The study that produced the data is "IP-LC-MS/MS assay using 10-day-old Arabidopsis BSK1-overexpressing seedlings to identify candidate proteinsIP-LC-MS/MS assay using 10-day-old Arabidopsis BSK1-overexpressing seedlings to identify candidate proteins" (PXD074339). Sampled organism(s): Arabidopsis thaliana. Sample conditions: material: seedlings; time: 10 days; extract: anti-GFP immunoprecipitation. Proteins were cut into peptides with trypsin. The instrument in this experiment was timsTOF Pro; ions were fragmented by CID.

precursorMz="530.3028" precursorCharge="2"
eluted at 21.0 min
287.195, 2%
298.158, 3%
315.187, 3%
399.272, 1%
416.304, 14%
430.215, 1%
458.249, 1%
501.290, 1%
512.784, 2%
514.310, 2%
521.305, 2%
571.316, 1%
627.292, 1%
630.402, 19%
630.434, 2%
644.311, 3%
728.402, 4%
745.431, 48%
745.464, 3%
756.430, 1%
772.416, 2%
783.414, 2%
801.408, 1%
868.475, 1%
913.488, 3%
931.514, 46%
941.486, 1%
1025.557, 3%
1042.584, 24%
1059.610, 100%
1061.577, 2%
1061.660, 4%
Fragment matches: 416.304 is y3 +KIR, 630.402 is y5 +VD, 745.431 is y6 +D, 931.514 is y7 +W, 315.187 is b2 +KW, 430.215 is b3 +D, 644.311 is b5 +VD, 772.416 is b6 +K, 514.310 is y4-NH3, 728.402 is y6-NH3, 298.158 is b2-NH3, 627.292 is b5-NH3, 868.475 is b7-NH3, 521.305 is parent-H2O++, 1059.610 is parent
Leading candidate: KWDVDKIR
Posterior probability: 95%
Other possibilities: n/a
Chemical formula: C48H78N14O13; Theoretical neutral mass: 1058.5873 Da; Precursor mass error: +3.6 ppm; Cleavages seen: 5 of 7; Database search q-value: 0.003; Stretches of unproven order: V4-D5, I7-R8